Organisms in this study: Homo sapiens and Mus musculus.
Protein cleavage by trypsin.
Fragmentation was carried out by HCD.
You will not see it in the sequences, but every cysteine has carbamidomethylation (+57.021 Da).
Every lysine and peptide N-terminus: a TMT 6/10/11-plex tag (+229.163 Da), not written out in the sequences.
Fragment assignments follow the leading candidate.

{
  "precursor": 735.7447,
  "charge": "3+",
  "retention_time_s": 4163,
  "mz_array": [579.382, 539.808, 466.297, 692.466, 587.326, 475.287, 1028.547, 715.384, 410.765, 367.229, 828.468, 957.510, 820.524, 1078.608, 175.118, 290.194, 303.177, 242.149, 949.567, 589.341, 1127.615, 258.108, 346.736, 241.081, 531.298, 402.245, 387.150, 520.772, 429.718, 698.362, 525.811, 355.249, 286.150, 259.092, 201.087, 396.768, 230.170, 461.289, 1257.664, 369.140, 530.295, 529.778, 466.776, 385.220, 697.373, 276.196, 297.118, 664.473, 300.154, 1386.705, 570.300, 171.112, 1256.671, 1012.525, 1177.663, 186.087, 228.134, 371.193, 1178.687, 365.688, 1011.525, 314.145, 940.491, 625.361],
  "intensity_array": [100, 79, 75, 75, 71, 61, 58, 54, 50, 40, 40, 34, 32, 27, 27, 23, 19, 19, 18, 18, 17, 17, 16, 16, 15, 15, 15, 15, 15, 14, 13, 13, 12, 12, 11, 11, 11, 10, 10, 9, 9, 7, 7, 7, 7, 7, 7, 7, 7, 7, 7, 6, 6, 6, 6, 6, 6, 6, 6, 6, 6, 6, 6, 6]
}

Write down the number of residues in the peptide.
Number of residues: 17.

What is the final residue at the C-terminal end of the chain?
R = arginine.

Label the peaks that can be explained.
internal VA at 171.112; y1 at 175.118; internal QG at 186.087; internal AE at 201.087; internal QV at 228.134; cleaved tag at 230.170; internal EE-H2O at 241.081; internal LQ at 242.149; internal QE at 258.108; internal EE at 259.092; y2-NH3 at 286.150; b3(2+) at 290.194; internal EVA at 300.154; y2 at 303.177; internal QGQ at 314.145; b4(2+) at 346.736; b1 at 367.229; internal QEE-H2O at 369.140; internal LQE at 371.193; y3-NH3 at 385.220; internal QEE at 387.150; y3 at 402.245; b5(2+) at 410.765; b2 at 466.297; b6-NH3(2+) at 466.776; b6(2+) at 475.287; b7-NH3(2+) at 531.298; b7(2+) at 539.808; y5-NH3 at 570.300; b3 at 579.382; y5 at 587.326; b8(2+) at 589.341; a4 at 664.473; b4 at 692.466; y6-NH3 at 698.362; y6 at 715.384; b5 at 820.524; y7 at 828.468; y8-NH3 at 940.491; b6 at 949.567; y8 at 957.510; y9-NH3 at 1011.525; y9-NH3 13C at 1012.525; y9 at 1028.547; b7 at 1078.608; y10 at 1127.615

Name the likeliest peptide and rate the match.
* HVLLQEEVAELQGQVQR	0.99

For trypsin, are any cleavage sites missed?
No missed cleavages.

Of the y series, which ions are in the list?
y1, y2, y3, y5, y6, y7, y8, y9 and y10.

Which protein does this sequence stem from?
Protein GOLM2 (GOLM2, Q6P4E1, Homo sapiens), residues 39 to 55 (not unique: other genes encoding it, 1).

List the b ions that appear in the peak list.
b1, b2, b3, b4, b5, b6, b7 and b8.